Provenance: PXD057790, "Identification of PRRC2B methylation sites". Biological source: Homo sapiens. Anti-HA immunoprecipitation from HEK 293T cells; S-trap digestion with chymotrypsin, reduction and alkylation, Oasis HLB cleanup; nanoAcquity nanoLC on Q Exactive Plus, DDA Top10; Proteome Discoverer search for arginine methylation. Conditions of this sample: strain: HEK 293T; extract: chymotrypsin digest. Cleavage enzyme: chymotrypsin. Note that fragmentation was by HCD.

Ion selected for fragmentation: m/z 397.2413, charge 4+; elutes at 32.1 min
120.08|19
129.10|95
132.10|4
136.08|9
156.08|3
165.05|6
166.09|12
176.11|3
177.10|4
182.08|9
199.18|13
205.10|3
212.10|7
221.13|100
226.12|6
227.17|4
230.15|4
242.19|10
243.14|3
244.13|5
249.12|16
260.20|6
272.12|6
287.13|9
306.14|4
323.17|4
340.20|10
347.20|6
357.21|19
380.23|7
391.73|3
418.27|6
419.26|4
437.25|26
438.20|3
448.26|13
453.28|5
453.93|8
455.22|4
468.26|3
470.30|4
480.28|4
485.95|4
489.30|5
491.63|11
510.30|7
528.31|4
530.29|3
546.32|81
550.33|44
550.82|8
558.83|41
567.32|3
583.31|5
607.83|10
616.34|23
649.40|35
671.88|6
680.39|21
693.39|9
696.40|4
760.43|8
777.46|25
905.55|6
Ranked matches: {"ILKDPNKQVIRVY": "99%"}
Monoisotopic mass: 1584.9352 Da | Mass error: +0.6 ppm | Explained intensity: 41% | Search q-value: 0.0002 | Protein's organism: Homo sapiens
Fragment assignments:
immonium Y 136.08
y1 182.08
a2 199.18
b2 227.17
int. PNK 340.20
int. LKD 357.21
y3 437.25
y7^2 453.28
y11^3 453.93
int. KDPN 455.22
int. PNKQ 468.26
b4 470.30
y12^3 491.63
y8^2 510.30
y4 550.33
y9^2 558.83
int. PNKQV 567.32
y10-NH3^2 607.83
y10^2 616.34
y5 649.40
y11-NH3^2 671.88
y11^2 680.39
y6-NH3 760.43
y6 777.46
y7 905.55